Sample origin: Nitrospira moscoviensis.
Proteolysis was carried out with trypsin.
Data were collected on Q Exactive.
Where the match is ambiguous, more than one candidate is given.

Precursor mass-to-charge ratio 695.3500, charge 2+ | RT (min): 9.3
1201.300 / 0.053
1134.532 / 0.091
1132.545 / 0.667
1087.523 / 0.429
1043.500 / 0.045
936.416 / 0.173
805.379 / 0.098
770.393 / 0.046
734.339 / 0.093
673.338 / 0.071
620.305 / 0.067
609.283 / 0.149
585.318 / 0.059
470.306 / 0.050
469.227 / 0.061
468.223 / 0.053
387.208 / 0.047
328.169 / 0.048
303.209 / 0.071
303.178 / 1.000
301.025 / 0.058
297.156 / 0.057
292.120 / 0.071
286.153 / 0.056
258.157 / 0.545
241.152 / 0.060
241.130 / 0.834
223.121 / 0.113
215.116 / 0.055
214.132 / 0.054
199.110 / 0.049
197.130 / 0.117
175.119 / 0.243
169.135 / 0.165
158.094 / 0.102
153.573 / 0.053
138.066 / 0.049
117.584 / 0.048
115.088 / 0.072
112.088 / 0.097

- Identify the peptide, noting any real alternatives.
  TRPVMANTTDAGR
Match confidence: very strong, 99%

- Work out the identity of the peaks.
  y1+ 175.119
y3+ 303.178
y6+ 620.305
y7+ 734.339
y8+ 805.379
y9+ 936.416
y11+ 1132.545
b2+ 258.157
b5+ 585.318
b7+ 770.393
b10+ 1087.523
y1-NH3+ 158.094
y2-H2O+ 214.132
y2-NH3+ 215.116
y3-NH3+ 286.153
b2-NH3+ 241.130
int(PV-CO) 169.135
int(PV) 197.130
int(PVM) 328.169
R-NH3 immonium 112.088

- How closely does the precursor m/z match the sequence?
  Against the calculated m/z of 695.3488, the error is +1.7 ppm.

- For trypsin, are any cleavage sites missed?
  No.

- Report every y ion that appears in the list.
  y1, y3, y6, y7, y8, y9 and y11.

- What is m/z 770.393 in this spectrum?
  m/z 770.393 is labelled b7+, which refers to the first 7 residues (TRPVMAN), charge 1+.